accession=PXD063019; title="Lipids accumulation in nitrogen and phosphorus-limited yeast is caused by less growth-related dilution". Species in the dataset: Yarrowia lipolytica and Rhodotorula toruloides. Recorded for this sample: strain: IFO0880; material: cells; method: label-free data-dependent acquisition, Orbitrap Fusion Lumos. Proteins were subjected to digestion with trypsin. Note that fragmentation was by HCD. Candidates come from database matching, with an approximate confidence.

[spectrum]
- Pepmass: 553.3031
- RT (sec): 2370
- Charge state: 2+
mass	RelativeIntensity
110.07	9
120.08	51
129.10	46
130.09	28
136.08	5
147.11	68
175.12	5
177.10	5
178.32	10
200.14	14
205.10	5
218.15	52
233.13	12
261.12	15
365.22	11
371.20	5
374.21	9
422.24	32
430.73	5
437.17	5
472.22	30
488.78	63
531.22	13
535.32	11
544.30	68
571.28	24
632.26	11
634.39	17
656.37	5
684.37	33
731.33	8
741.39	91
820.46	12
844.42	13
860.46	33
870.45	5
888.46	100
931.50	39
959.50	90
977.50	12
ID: ERADVIGFAK 0.99
Formula: C49H80N14O15 | Theoretical neutral mass: 1104.5928 Da | Error: -1.0 ppm | Intensity explained: 88% | Backbone bonds with an ion: 8 of 9 | From protein: FGENESH: predicted gene_6.216 protein (FGENESH: predicted gene_6.216, A0A061B553) | Protein positions: 45-54 | Taxon: Rhodotorula toruloides | Measured neutral mass: 1104.592 Da | Residues whose order the peaks leave open: A3-D4
Peaks accounted for: b8+ = 888.46, b7+ = 741.39, b9+ = 959.50, y1+ = 147.11, precursor-H2O++ = 544.30, y9++ = 488.78, y2+ = 218.15, Imm-F = 120.08, y1-H2O+ = 129.10, a9+ = 931.50, b6+ = 684.37, a8+ = 860.46, y4+ = 422.24, b4+ = 472.22, y1-NH3+ = 130.09, b5+ = 571.28, y6+ = 634.39, y2-H2O+ = 200.14, y8+ = 820.46, y5+ = 535.32, y3+ = 365.22, GF-CO internal = 177.10, b7++ = 371.20, GF internal = 205.10, b8-H2O+ = 870.45, a6+ = 656.37